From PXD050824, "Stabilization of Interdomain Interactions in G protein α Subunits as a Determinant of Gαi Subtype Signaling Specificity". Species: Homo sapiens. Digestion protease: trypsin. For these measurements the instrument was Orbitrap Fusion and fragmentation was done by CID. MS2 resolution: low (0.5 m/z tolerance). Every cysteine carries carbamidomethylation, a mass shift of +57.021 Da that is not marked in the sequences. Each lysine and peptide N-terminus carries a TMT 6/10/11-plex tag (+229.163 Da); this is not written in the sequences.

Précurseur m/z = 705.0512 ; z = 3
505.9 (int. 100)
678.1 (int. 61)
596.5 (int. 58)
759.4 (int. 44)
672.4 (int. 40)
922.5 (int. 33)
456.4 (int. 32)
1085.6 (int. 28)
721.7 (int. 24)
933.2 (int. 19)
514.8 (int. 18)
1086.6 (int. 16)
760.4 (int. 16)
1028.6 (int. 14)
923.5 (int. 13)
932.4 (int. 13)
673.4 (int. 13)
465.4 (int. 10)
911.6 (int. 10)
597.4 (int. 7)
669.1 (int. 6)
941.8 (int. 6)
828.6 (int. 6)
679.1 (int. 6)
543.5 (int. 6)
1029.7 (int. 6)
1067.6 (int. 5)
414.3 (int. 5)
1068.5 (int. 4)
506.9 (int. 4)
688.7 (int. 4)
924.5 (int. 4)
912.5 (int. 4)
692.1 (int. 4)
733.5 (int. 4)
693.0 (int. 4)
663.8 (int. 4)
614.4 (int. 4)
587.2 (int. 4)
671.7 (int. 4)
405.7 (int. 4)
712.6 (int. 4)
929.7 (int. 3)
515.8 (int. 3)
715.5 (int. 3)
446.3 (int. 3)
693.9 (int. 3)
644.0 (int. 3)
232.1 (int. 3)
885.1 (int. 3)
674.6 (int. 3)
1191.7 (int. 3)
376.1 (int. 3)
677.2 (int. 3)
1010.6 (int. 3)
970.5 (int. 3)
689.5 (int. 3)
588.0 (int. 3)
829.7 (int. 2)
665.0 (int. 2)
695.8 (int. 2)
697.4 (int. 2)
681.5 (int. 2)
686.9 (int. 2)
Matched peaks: 232.1 y2 | 414.3 b2 | 446.3 y4 | 465.4 b7 2+ | 505.9 b8-H2O 2+ | 514.8 b8 2+ | 543.5 y9 2+ | 596.5 b9 2+ | 614.4 b4 | 672.4 y6 | 673.4 y6 13C | 678.1 b10 2+ | 697.4 b5-H2O | 715.5 b5 | 721.7 b11 2+ | 759.4 y7 | 760.4 y7 13C | 828.6 b6 | 829.7 b6 13C | 885.1 b14 2+ | 911.6 b7-H2O | 912.5 b7-H2O 13C | 922.5 y8 | 923.5 y8 13C | 929.7 b7 | 932.4 b15-H2O 2+ | 1010.6 b8-H2O | 1028.6 b8 | 1029.7 b8 13C | 1085.6 y9 | 1086.6 y9 13C | 1191.7 b9
Possible peptides:
1) SPLSTLTVYYSPETIGR 0.99
Elemental formula: C93[13C]4H154N21[15N]O30 | Error: +0.6 ppm | Protein match: B-cell receptor CD22 (CD22, P20273) | Residues: 670-686 | Taxon: Homo sapiens | Measured neutral mass: 2112.132 Da